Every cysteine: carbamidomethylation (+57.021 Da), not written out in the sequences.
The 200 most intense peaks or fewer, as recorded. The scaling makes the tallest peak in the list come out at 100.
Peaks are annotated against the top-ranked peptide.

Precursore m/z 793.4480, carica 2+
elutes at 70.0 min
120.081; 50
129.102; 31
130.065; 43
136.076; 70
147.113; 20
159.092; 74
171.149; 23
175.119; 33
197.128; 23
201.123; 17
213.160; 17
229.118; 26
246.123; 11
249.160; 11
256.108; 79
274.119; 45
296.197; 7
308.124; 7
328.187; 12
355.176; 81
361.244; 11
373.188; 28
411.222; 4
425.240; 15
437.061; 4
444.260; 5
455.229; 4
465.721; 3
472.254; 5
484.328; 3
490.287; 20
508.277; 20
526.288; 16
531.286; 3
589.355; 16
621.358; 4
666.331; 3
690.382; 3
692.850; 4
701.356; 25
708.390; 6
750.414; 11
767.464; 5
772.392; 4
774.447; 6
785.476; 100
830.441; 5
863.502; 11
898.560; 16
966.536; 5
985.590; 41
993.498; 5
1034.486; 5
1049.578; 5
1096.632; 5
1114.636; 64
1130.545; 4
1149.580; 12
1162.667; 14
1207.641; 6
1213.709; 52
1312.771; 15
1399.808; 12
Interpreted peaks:
147.113 y(1)
361.244 y(3)
490.287 y(4)
589.355 y(5)
785.476 y(7)
898.560 y(8)
985.590 y(9)
1114.636 y(10)
1213.709 y(11)
1312.771 y(12)
1399.808 y(13)
274.119 b(2)
373.188 b(3)
472.254 b(4)
129.102 y(1)-H2O
767.464 y(7)-H2O
1096.632 y(10)-H2O
256.108 b(2)-H2O
355.176 b(3)-H2O
1207.641 b(11)-H2O
246.123 a(2)
444.260 a(4)
197.128 int(PV)
201.123 int(SL)
229.118 int(VE)
296.197 int(PVV)
328.187 int(VVE)
425.240 int(PVVE)
526.288 int(PVVET)
159.092 imm(W)
Top hit: WSVVESLPVVETIK
Certainty: almost certain
Other contenders: none in contention
Modified residues: none
Formula: C74H120N16O22
Mass error: +3.2 ppm
Measured neutral mass: 1584.881 Da
Order taken from the database: P8-V9, T12-I13

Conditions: The proteins underwent trypsin digestion. Spectra were acquired on Q Exactive HF.